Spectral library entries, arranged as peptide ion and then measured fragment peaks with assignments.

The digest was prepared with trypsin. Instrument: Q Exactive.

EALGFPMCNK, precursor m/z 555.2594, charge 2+
-----
[102.0550, 9] [a(1)]
[104.0530, 4] [imm M]
[120.0810, 63] [imm F]
[129.1020, 19] [y(1)-H2O]
[130.0490, 4]
[130.0860, 5] [y(1)-NH3]
[136.0750, 13]
[139.5050, 6]
[146.0700, 5]
[147.1120, 9] [y(1)]
[155.0810, 18]
[157.1330, 5]
[171.1120, 7] [int(LG)]
[173.0910, 40] [a(2)]
[177.1020, 11]
[183.0760, 25] [b(2)-H2O]
[201.0870, 38] [b(2)]
[201.1050, 7] [int(PM-CO)]
[208.4060, 4]
[217.1370, 5]
[220.4870, 4]
[229.1000, 7] [int(PM)]
[296.1600, 6] [b(3)-H2O]
[321.1340, 6]
[344.4820, 10]
[344.5280, 5]
[353.1810, 13] [b(4)-H2O]
[364.1650, 17] [y(3)]
[370.4720, 8]
[399.5180, 8]
[432.1190, 5]
[446.1530, 9] [int(PMCN)]
[447.1350, 8]
[464.1610, 5]
[495.2030, 7] [y(4)]
[574.2440, 7]
[575.2310, 11] [y(5)-NH3]
[592.2570, 100] [y(5)]
[796.3490, 15] [y(7)]
[909.4310, 10] [y(8)]
-----
Estimated probability: 99%

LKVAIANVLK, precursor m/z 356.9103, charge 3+
-----
[104.0530, 14]
[115.0870, 13]
[120.0810, 100]
[129.1020, 54] [y(1)-H2O]
[130.0860, 14] [y(1)-NH3]
[147.1120, 23] [y(1)]
[158.0920, 16]
[161.0950, 10]
[175.1190, 33]
[176.1190, 9]
[177.0900, 24]
[186.0870, 14]
[186.1230, 10]
[187.1070, 7]
[205.0960, 6]
[214.1180, 9]
[217.1330, 17]
[242.1860, 5] [b(2)]
[245.1280, 12]
[249.1850, 37]
[260.1970, 6] [y(2)]
[303.1780, 14]
[327.2020, 7]
[344.3810, 5]
[359.2660, 5] [y(3)]
[370.3810, 5]
[398.2380, 5]
[401.2170, 22]
[409.3160, 7]
[412.2910, 15] [b(4)]
[433.2180, 8]
[450.2440, 73]
[456.2800, 6] [y(4)-NH3]
[458.3090, 5]
[473.3070, 12] [y(4)]
[487.2350, 5]
[525.3750, 5] [b(5)]
[527.3150, 6] [y(5)-NH3]
[544.3440, 17] [y(5)]
[563.3270, 6]
-----
Estimated probability: 99%

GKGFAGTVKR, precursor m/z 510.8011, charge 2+
-----
[103.8350, 7]
[108.0270, 5]
[112.4840, 6]
[122.2610, 8]
[127.6290, 7]
[127.6380, 5]
[129.1020, 100]
[133.3660, 7]
[139.4960, 12]
[141.1020, 11]
[146.0660, 10]
[152.0560, 6]
[153.0990, 7]
[160.6650, 5]
[168.7930, 5]
[169.0960, 7] [b(2)-NH3]
[175.1180, 19] [y(1)]
[177.5650, 5]
[186.1230, 26] [b(2)]
[197.2820, 6]
[208.3850, 11]
[220.4760, 8]
[233.6280, 13]
[248.0120, 8]
[263.7420, 13]
[281.0460, 8]
[300.0800, 16]
[321.1090, 6]
[321.1480, 14]
[344.4800, 32]
[370.4870, 17]
[399.5050, 21]
[432.1370, 11]
[468.8580, 10]
[557.9810, 7]
[560.3490, 19] [y(5)]
[631.3890, 22] [y(6)]
[748.1610, 5]
[778.4550, 7] [y(7)]
[835.4780, 38] [y(8)]
-----
Estimated probability: 99%

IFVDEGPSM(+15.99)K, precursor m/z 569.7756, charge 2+
-----
[101.0710, 10]
[110.0710, 23]
[115.0870, 9]
[120.0810, 100] [imm F]
[129.1020, 33] [y(1)-H2O]
[130.0650, 7]
[130.0860, 14] [y(1)-NH3]
[136.0750, 37]
[139.4630, 9]
[146.0210, 5]
[147.1120, 22] [y(1)]
[175.1180, 10]
[185.1640, 14]
[187.1440, 6]
[197.2270, 6]
[207.1130, 5]
[208.3300, 6]
[233.1650, 34] [a(2)]
[233.5750, 6]
[247.9370, 8]
[261.1600, 7] [b(2)]
[263.6670, 6]
[300.0120, 9]
[321.0530, 12]
[344.3730, 14]
[344.4200, 8]
[370.3920, 11]
[399.4160, 12]
[431.9850, 7]
[433.2550, 7]
[462.2560, 7]
[535.2530, 6] [y(5)]
[590.3240, 12]
[625.3180, 8]
[779.3240, 6] [y(7)]
[798.4760, 7]
[814.3920, 10] [y(8)-CH4SO]
[877.4020, 6]
[878.3930, 19] [y(8)]
[1025.4510, 5] [y(9)]
-----
Estimated probability: 99%